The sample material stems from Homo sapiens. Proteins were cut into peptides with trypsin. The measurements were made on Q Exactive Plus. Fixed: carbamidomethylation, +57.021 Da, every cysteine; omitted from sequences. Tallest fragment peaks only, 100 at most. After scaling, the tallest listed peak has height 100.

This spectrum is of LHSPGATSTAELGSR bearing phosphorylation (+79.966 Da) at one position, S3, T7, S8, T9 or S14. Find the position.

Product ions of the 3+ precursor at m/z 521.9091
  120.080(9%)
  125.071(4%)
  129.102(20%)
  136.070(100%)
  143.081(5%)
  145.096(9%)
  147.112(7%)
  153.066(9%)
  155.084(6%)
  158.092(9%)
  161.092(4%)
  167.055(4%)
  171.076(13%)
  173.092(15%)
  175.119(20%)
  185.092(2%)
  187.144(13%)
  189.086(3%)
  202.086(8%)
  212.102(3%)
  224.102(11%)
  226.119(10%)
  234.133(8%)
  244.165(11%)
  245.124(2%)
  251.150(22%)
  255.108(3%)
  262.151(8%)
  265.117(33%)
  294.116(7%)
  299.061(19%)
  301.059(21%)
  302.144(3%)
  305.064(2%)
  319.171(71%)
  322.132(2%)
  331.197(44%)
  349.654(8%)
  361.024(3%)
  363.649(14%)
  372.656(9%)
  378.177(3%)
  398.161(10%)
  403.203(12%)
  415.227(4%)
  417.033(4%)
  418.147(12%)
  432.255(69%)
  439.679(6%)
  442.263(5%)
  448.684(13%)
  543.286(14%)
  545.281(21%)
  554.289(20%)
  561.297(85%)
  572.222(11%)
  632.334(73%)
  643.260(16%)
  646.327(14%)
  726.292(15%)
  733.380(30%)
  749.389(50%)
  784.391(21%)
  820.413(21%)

Ion evidence (b3 at 418.147, b5 at 572.222 and b6 at 643.260) fits S3, not T7. b3 at 418.147, b6 at 643.260 and y8 at 820.413 can be matched with the modification on S3, but not with it on S8. S3, not T9, is consistent with b6 at 643.260, y7 at 733.380 and y8 at 820.413. The modified site is S3, giving LHS[Phospho]PGATSTAELGSR.

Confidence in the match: confident, 99%
Annotation: 561.297 y5; 632.334 y6; 319.171 y3; 432.255 y4; 733.380 y7; 251.150 b2; 820.413 y8; 545.281 b6-H3PO4; 175.119 y1; 643.260 b6; 173.092 int AT; 726.292 b7-H2O; 543.286 y5-H2O; 646.327 b7-H3PO4; 363.649 b7-H2O^2+; 171.076 int TS-H2O; 418.147 b3; 572.222 b5; 226.119 int PGA; 145.096 int AT-CO; 158.092 y1-NH3; 372.656 b7^2+; 262.151 y2; 161.092 int TS-CO; 415.227 y4-NH3; 302.144 y3-NH3; 189.086 int TS; 305.064 int HS[Phospho]; 322.132 b6^2+; 245.124 y2-NH3